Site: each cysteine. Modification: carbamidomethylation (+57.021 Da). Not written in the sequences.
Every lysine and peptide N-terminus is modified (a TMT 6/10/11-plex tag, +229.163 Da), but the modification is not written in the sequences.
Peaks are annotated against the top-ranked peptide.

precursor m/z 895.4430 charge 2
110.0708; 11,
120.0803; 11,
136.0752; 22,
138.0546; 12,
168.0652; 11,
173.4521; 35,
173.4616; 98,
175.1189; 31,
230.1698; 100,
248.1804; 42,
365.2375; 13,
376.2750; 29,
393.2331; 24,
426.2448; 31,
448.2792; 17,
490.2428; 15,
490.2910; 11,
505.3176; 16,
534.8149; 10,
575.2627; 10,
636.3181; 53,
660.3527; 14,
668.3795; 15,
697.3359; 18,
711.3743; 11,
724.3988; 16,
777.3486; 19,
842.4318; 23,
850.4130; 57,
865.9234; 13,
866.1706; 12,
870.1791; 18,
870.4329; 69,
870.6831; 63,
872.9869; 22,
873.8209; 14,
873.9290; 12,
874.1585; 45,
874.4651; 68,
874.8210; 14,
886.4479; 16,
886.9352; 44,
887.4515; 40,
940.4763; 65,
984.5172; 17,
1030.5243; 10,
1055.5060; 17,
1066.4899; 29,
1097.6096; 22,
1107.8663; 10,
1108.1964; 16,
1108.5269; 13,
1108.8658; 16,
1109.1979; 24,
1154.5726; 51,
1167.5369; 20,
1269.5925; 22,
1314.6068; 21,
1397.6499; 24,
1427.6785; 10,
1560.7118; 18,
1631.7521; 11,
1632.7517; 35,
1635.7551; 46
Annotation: y1 +R 175.1189; y6 724.3988; y8 +SE 940.4763; y9 +D 1055.5060; y10 +V 1154.5726; y11 +D 1269.5925; y12 +Q 1397.6499; b1 +Y 393.2331; b3 +QD 636.3181; b5 +VD 850.4130; b7 +SE 1066.4899; b8 +T 1167.5369; b9 +F 1314.6068; b10 +I 1427.6785; a1 365.2375; p-NH3²⁺ 886.9352; Imm-F 120.0803; Imm-Y 136.0752; cleaved tag 230.1698
Best candidate: YQDVDSETFISTR (99%)
Calculated mass: 1788.8733 Da; Precursor error: -1.0 ppm; Share of listed intensity explained: 37%; Backbone bonds with an ion: 10 of 12; Protein: Threonine synthase-like 1 (THNSL1, Q8IYQ7); Position in protein: 223-235; Species: Homo sapiens; Precursor neutral mass: 1788.871 Da; Order not shown by the fragments: S6-E7, S11-T12

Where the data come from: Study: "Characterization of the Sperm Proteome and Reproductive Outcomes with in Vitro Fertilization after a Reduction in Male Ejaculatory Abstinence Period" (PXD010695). Sampled organism(s): Homo sapiens. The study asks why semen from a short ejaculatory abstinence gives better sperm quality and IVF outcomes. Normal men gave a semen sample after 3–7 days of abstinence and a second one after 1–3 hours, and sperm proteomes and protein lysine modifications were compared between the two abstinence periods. Conditions of this sample: material: sperm from semen; clinical group: normal. The digesting enzyme was trypsin. Fragment spectra were generated by HCD and measured on Orbitrap Fusion.